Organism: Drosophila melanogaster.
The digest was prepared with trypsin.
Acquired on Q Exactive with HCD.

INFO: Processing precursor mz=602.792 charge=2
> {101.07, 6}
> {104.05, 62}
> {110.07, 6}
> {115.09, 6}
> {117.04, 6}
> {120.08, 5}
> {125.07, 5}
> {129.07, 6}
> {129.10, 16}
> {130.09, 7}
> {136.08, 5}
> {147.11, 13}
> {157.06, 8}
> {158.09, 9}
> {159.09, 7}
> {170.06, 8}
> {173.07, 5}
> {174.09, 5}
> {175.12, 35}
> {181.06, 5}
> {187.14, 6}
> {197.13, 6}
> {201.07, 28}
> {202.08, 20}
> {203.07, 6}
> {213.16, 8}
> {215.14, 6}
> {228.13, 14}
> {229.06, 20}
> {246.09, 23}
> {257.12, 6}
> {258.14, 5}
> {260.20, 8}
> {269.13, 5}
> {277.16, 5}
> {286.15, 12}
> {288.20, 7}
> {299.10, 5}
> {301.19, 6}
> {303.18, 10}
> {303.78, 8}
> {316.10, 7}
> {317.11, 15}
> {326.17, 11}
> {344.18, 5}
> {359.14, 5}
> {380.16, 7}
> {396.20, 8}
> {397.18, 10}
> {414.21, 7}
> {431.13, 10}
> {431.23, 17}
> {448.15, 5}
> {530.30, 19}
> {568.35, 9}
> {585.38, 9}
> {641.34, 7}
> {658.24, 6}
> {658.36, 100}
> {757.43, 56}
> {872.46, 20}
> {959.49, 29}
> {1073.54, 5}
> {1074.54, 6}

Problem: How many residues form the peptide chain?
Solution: It contains 11 residues.

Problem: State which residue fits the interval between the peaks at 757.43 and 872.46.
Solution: Spacing 115.03 -> aspartate (D), residue mass 115.03.

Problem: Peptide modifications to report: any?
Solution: Modifications to report: none.

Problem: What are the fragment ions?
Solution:
658.36: y6
104.05: immonium M
757.43: y7
175.12: y1
959.49: y9
246.09: b2
229.06: b2-NH3
872.46: y8
202.08: int(NS)
530.30: y4
431.23: y3
317.11: int(NSD)
228.13: int(VQ)
286.15: y2-NH3
303.18: y2
431.13: b4-NH3
158.09: y1-NH3
641.34: y6-NH3
414.21: y3-NH3
316.10: b3-NH3
203.07: int(SD)
1074.54: y10 iso1
101.07: immonium Q
257.12: int(QQ)
129.07: int(GA)
1073.54: y10
174.09: int(NS-CO)
299.10: int(NSD-H2O)
448.15: b4

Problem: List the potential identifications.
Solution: MNSDVGAVQQR - 0.99

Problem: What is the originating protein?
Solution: LD25952p (Acbp7, Q9VQI6), residues 247 to 257.